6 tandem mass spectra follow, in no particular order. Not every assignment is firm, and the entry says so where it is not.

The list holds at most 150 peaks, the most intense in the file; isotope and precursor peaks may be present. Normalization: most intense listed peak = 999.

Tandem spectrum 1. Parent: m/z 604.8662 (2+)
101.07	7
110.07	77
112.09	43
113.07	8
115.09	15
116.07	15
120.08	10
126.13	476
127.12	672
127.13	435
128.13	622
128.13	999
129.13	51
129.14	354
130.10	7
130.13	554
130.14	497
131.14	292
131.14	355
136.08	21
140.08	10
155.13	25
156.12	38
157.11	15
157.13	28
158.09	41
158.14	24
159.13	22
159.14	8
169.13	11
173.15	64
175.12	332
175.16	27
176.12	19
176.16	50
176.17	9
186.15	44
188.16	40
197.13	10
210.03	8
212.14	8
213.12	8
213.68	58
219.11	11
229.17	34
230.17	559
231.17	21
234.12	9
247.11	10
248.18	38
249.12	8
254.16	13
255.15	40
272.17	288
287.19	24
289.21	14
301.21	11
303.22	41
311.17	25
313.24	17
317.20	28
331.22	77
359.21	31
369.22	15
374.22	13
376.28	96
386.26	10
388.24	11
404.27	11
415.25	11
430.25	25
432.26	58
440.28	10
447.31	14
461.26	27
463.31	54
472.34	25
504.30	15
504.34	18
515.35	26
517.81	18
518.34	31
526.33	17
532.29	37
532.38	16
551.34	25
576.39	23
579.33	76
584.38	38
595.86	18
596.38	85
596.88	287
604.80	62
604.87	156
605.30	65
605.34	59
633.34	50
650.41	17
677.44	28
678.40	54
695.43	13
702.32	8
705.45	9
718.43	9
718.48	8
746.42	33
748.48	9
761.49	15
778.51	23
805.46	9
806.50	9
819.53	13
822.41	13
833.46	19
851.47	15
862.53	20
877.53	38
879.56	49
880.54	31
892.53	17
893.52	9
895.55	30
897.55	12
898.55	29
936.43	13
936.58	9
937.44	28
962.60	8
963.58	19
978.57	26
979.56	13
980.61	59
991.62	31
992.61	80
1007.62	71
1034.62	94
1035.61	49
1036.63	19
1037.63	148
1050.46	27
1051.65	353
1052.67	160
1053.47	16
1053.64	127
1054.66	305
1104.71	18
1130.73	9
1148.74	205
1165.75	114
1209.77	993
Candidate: [TMT6plex]-SGSATLSK[TMT6plex] (probable)
Mass error: +0.0 ppm; Protein: Small ribosomal subunit protein mS39 (PTCD3, Q96EY7); Precursor neutral mass: 1207.718 Da; Cleavage: one end was not made by the enzyme; Order not fixed by the main ion series: none
Labelled peaks: 126.13 (tag reporter), 127.12 (tag reporter), 127.13 (tag reporter), 128.13 (tag reporter), 128.13 (tag reporter), 129.13 (tag reporter), 129.14 (tag reporter), 130.13 (tag reporter), 130.14 (tag reporter), 131.14 (tag reporter), 131.14 (tag reporter), 230.17 (tag ion), 231.17 (tag ion iso1), 289.21 (a_1), 317.20 (b_1), 374.22 (b_2), 376.28 (y_1), 461.26 (b_3), 463.31 (y_2), 504.30 (a_4), 532.29 (b_4), 576.39 (y_3), 595.86 (parent-H2O++), 604.87 (parent++), 605.34 (a_5), 633.34 (b_5), 677.44 (y_4), 718.43 (a_6), 746.42 (b_6), 748.48 (y_5), 805.46 (a_7), 833.46 (b_7), 892.53 (y_7)

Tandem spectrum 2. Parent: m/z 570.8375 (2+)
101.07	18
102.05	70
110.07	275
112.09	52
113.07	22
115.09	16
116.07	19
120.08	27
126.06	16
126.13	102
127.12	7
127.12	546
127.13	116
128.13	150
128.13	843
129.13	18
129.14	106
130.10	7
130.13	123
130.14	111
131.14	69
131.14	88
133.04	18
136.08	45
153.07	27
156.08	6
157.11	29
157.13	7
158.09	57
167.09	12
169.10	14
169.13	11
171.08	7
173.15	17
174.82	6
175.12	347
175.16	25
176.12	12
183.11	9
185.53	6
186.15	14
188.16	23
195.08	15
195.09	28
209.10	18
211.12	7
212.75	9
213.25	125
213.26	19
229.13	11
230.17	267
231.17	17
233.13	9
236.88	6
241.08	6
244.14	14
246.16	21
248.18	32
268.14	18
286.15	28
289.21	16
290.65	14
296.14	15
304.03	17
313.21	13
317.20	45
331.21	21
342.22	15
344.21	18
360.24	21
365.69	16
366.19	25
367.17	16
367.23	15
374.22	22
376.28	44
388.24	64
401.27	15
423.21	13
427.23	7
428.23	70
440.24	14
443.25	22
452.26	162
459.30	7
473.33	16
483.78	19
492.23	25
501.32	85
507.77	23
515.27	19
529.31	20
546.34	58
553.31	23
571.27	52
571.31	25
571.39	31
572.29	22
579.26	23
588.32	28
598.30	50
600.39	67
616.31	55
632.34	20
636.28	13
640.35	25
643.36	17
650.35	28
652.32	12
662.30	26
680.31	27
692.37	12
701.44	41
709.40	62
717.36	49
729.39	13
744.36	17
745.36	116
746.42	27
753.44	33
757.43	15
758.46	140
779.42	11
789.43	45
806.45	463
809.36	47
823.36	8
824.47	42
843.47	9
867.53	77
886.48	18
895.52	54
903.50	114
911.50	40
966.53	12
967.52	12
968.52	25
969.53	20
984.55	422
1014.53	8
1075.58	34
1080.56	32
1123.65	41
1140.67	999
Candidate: [TMT6plex]-SALVTGHAR (confident)
Mass error: -0.8 ppm; Protein: Leucine-rich PPR motif-containing protein, mitochondrial (LRPPRC, P42704); Precursor neutral mass: 1139.660 Da; Cleavage: one end was not made by the enzyme; Order not fixed by the main ion series: none
Labelled peaks: 110.07 (immonium H), 112.09 (immonium R-NH3), 126.13 (tag reporter), 127.12 (tag reporter), 127.12 (tag reporter), 127.13 (tag reporter), 128.13 (tag reporter), 128.13 (tag reporter), 129.13 (tag reporter), 129.14 (tag reporter), 130.13 (tag reporter), 130.14 (tag reporter), 131.14 (tag reporter), 131.14 (tag reporter), 157.11 (y_1-H2O), 158.09 (y_1-NH3), 175.12 (y_1), 176.12 (y_1 iso1), 229.13 (y_2-NH3), 230.17 (tag ion), 231.17 (tag ion iso1), 246.16 (y_2), 289.21 (a_1), 296.14 (int TGH), 317.20 (b_1), 360.24 (a_2), 366.19 (y_3-NH3), 367.17 (int TGHA), 388.24 (b_2), 423.21 (y_4-NH3), 440.24 (y_4), 473.33 (a_3), 483.78 (b_8++), 501.32 (b_3), 600.39 (b_4), 640.35 (y_6), 701.44 (b_5), 753.44 (y_7), 758.46 (b_6), 824.47 (y_8), 867.53 (a_7), 895.52 (b_7), 1140.67 (parent)

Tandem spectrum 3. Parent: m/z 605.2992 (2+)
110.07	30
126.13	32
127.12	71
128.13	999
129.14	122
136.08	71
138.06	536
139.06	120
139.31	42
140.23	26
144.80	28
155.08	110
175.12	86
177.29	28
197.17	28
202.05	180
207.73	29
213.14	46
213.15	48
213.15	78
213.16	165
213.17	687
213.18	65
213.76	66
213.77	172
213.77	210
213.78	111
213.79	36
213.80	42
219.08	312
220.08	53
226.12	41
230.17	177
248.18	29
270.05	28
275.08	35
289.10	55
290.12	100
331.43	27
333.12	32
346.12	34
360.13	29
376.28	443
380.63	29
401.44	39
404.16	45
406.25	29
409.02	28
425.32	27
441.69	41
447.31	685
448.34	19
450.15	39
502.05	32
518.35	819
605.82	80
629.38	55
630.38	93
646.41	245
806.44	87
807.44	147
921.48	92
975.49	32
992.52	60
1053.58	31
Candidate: AM[Oxidation]ANC[Carbamidomethyl]QAAK[TMT6plex] (confident)
Mass error: -0.5 ppm; Protein: Fructose-bisphosphate aldolase B (ALDOB, P05062); Precursor neutral mass: 1208.584 Da; Order not fixed by the main ion series: A1-M2
Labelled peaks: 126.13 (tag reporter), 127.12 (tag reporter), 128.13 (tag reporter), 129.14 (tag reporter), 155.08 (b_2-CH4SO), 219.08 (b_2), 220.08 (b_2 iso1), 226.12 (b_3-CH4SO), 230.17 (tag ion), 275.08 (int NC[Carbamidomethyl]), 289.10 (int C[Carbamidomethyl]Q), 290.12 (b_3), 333.12 (int M[Oxidation]AN), 346.12 (int ANC[Carbamidomethyl]), 360.13 (int C[Carbamidomethyl]QA), 376.28 (y_1), 404.16 (b_4), 447.31 (y_2), 518.35 (y_3), 629.38 (y_4-NH3), 646.41 (y_4), 806.44 (y_5)

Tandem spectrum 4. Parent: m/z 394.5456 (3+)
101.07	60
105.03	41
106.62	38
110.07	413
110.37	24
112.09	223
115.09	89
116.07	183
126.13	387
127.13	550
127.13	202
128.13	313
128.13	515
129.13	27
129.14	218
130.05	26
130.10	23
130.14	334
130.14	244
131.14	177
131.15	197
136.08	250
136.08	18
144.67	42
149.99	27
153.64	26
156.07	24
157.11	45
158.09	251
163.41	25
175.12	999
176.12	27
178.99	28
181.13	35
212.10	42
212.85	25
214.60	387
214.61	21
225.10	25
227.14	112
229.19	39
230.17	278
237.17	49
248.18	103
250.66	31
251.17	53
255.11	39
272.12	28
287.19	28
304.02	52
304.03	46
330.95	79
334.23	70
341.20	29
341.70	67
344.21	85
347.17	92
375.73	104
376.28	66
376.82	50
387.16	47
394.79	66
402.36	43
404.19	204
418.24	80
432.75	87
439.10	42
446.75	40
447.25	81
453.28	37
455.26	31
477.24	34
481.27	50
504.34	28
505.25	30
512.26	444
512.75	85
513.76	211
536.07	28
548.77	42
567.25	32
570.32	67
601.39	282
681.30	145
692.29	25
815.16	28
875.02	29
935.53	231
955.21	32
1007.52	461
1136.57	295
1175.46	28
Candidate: [TMT6plex]-SR[Dimethyl]GGYGGDR (probable)
Mass error: -0.2 ppm; Protein: TATA-binding protein-associated factor 2N (TAF15, Q92804); Precursor neutral mass: 1180.615 Da; Order not fixed by the main ion series: S1-R2
Labelled peaks: 112.09 (immonium R-NH3), 126.13 (tag reporter), 127.13 (tag reporter), 127.13 (tag reporter), 128.13 (tag reporter), 128.13 (tag reporter), 129.13 (tag reporter), 129.14 (tag reporter), 130.14 (tag reporter), 130.14 (tag reporter), 131.14 (tag reporter), 131.15 (tag reporter), 136.08 (immonium Y), 157.11 (y_1-H2O), 158.09 (y_1-NH3), 175.12 (y_1), 176.12 (y_1 iso1), 230.17 (tag ion), 251.17 (b_2++), 347.17 (y_3), 387.16 (y_4-NH3), 404.19 (y_4), 418.24 (b_6++), 446.75 (b_7++), 567.25 (y_5), 681.30 (y_7), 1007.52 (b_8)

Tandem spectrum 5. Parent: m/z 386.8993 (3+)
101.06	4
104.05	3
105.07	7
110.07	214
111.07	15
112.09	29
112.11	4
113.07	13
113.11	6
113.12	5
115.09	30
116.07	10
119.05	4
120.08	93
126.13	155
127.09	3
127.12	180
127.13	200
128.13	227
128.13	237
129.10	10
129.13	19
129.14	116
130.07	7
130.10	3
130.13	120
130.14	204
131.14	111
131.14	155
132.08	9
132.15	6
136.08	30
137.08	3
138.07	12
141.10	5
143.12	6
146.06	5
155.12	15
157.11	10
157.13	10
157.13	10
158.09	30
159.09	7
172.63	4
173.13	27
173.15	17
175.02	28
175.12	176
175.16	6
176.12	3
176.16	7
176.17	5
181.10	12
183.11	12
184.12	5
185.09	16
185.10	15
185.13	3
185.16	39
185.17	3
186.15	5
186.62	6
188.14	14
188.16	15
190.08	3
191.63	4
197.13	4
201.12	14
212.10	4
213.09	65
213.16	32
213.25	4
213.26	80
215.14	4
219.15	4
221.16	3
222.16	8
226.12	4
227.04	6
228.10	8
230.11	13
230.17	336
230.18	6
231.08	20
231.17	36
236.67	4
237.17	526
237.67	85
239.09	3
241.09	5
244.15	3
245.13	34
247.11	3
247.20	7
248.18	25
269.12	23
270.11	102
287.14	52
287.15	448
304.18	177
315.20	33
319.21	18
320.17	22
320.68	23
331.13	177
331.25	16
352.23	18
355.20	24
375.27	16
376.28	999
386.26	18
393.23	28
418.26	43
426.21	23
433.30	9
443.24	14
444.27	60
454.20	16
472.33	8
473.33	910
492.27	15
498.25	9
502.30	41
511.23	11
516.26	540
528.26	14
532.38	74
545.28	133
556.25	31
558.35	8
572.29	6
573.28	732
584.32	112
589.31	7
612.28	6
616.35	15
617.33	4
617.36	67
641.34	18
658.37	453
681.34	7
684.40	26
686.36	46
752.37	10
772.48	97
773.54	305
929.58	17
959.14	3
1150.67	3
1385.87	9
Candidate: FRPDGLPK[TMT6plex] (confident)
Mass error: +0.1 ppm; Protein: Serum amyloid A-4 protein (SAA4, P35542); Precursor neutral mass: 1157.676 Da; Order not fixed by the main ion series: F1-R2, P3-D4
Labelled peaks: 112.09 (immonium R-NH3), 120.08 (immonium F), 126.13 (tag reporter), 127.12 (tag reporter), 127.13 (tag reporter), 128.13 (tag reporter), 128.13 (tag reporter), 129.13 (tag reporter), 129.14 (tag reporter), 130.13 (tag reporter), 130.14 (tag reporter), 131.14 (tag reporter), 131.14 (tag reporter), 132.15 (tag reporter iso1), 185.09 (int PD-CO), 213.09 (int PD), 230.17 (tag ion), 231.17 (tag ion iso1), 237.17 (y_2++), 237.67 (y_2++ iso1), 270.11 (int PDG), 287.15 (b_2-NH3), 304.18 (b_2), 376.28 (y_1), 426.21 (int RPDG), 473.33 (y_2), 498.25 (b_4-H2O), 516.26 (b_4), 545.28 (a_5), 556.25 (b_5-NH3), 573.28 (b_5), 658.37 (a_6), 686.36 (b_6)

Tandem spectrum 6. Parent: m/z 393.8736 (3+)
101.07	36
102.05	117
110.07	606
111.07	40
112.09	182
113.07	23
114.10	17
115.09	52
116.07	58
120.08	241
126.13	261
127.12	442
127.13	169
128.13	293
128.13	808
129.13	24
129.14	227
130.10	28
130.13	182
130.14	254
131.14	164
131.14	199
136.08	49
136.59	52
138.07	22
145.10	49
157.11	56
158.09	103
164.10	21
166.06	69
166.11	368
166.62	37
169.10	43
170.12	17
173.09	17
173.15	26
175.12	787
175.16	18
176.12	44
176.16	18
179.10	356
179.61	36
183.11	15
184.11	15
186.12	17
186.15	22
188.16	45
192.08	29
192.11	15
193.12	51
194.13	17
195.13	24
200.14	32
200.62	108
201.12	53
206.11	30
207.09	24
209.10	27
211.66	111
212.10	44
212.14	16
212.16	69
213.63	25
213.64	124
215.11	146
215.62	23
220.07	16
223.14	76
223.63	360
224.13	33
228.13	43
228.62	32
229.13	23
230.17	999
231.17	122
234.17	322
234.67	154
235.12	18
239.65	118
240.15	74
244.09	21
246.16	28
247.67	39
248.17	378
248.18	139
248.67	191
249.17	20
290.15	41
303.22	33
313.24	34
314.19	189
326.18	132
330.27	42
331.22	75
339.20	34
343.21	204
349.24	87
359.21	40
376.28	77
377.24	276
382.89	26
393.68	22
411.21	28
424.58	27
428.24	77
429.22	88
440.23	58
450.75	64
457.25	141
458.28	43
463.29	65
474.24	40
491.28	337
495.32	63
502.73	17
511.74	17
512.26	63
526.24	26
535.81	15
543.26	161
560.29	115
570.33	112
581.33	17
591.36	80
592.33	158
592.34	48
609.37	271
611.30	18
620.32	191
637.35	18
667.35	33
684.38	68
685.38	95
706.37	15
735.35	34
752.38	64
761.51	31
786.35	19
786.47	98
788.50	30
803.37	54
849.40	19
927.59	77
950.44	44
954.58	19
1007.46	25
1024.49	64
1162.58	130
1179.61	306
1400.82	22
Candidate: [TMT6plex]-FNENN[Deamidated]RR (possible); alternatively [TMT6plex]-FNEN[Deamidated]NRR (possible)
Localization is not certain.
Protein: Galectin-3 (LGALS3, P17931); Precursor neutral mass: 1178.599 Da
Labelled peaks under the best match: 102.05 (immonium E), 112.09 (immonium R-NH3), 120.08 (immonium F), 126.13 (tag reporter), 127.12 (tag reporter), 127.13 (tag reporter), 128.13 (tag reporter), 128.13 (tag reporter), 129.13 (tag reporter), 129.14 (tag reporter), 130.13 (tag reporter), 130.14 (tag reporter), 131.14 (tag reporter), 131.14 (tag reporter), 157.11 (y_1-H2O), 158.09 (y_1-NH3), 166.11 (y_2++), 166.62 (y_2++ iso1), 175.12 (y_1), 176.12 (y_1 iso1), 215.11 (y_3-NH3++), 215.62 (y_3-NH3++ iso1), 223.63 (y_3++), 224.13 (y_3++ iso1), 230.17 (tag ion), 231.17 (tag ion iso1), 314.19 (y_2-NH3), 331.22 (y_2), 349.24 (a_1), 377.24 (b_1), 428.24 (y_3-H2O), 429.22 (y_3-NH3), 463.29 (a_2), 491.28 (b_2), 543.26 (y_4-NH3), 560.29 (y_4), 592.33 (a_3), 620.32 (b_3), 786.35 (y_6-NH3), 803.37 (y_6), 849.40 (b_5), 1179.61 (parent)

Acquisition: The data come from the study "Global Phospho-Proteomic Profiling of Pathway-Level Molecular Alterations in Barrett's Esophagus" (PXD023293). Source species: Homo sapiens. Protein cleavage by trypsin. The data come from Q Exactive HF-X. Charge deconvolution was applied to those fragments whose charge was readable.